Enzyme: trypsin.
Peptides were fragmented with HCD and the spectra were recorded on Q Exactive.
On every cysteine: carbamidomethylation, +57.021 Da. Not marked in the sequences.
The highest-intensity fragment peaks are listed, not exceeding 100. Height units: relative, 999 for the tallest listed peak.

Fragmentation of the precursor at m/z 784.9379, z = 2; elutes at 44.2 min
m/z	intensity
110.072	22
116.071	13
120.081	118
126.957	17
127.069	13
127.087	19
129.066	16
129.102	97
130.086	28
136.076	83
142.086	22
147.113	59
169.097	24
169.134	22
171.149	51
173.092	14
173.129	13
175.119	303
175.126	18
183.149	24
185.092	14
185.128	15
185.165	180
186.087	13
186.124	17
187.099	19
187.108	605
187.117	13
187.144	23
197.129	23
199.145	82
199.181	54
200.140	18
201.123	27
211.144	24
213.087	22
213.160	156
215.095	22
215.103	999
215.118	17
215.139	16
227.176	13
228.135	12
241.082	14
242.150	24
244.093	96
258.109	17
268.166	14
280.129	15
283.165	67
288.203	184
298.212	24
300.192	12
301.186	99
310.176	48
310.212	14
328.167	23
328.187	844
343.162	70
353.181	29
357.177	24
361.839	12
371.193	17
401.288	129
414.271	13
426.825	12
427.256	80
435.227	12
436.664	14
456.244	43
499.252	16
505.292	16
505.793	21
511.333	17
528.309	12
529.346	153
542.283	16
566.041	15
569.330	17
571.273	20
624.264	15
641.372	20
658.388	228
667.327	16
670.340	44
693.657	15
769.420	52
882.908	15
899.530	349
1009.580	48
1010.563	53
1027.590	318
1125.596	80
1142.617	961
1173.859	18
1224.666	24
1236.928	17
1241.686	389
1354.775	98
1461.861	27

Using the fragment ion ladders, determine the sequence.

The precursor at m/z 784.9379, charge 2+, has a neutral mass of 1567.861 Da.

Start at 19.018 (water plus a proton) and follow the y series from the C-terminus:
y1 175.119: +156.101 = R
y2 288.203: +113.084 = L/I
y3 401.288: +113.085 = L/I
y4 529.346: +128.058 = Q
y5 658.388: +129.042 = E
y7 899.530: +241.142 = a gap that could be L/I + Q
y8 1027.590: +128.060 = Q
y9 1142.617: +115.027 = D
y10 1241.686: +99.069 = V
y11 1354.775: +113.089 = L/I
Subtract the last y ion from the whole peptide (MH+): 214.09 = a gap that could be D + V

b series (read from the N-terminus; start 1.007, a proton):
b2 215.103: +214.096 = a gap that could be D + V
b3 328.187: +113.084 = L/I
b4 427.256: +99.069 = V
b5 542.283: +115.027 = D
b6 670.340: +128.057 = Q

From these steps alone: {214.096}LVDQ{241.142}EQLLR. Any L could be I.

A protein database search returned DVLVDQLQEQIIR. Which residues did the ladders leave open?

The gap of 214.096 is DV, calculated 214.095.
The gap of 241.142 is LQ, calculated 241.143.
The whole peptide comes to 1567.857 Da, against 1567.861 measured.

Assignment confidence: confident
Labelled peaks: y1 = 175.119 | internal VL-CO = 185.165 | a2 = 187.108 | internal II-CO = 199.181 | internal VL = 213.160 | b2 = 215.103 | internal II = 227.176 | internal QL = 242.150 | internal DQ = 244.093 | internal QE = 258.109 | y2 = 288.203 | a3 = 300.192 | b3-H2O = 310.176 | b3 = 328.187 | internal VDQ = 343.162 | internal LQE-H2O = 353.181 | internal DQL = 357.177 | internal LQE = 371.193 | y3 = 401.288 | b4 = 427.256 | internal LVDQ = 456.244 | internal QLQE = 499.252 | y8-H2O++ = 505.292 | y4-H2O = 511.333 | y4 = 529.346 | b5 = 542.283 | y5 = 658.388 | b6 = 670.340 | y6-NH3 = 769.420 | y7 = 899.530 | y8-H2O = 1009.580 | y8-NH3 = 1010.563 | y8 = 1027.590 | y9-NH3 = 1125.596 | y9 = 1142.617 | y10-NH3 = 1224.666 | y10 = 1241.686 | y11 = 1354.775